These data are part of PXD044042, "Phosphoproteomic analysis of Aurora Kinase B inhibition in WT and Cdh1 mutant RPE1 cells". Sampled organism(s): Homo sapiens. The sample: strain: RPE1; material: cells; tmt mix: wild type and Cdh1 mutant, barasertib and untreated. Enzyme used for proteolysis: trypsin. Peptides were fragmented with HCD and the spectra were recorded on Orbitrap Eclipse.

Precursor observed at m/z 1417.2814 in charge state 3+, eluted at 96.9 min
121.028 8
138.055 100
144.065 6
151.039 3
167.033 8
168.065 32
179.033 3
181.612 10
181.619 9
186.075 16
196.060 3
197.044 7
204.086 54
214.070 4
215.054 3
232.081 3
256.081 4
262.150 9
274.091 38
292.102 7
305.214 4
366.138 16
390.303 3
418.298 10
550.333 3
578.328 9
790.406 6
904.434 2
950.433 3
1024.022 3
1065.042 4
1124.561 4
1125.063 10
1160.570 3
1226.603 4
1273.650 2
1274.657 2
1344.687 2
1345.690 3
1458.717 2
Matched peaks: nothing assigned
Assignment: no confident match
Precursor neutral mass: 4248.822 Da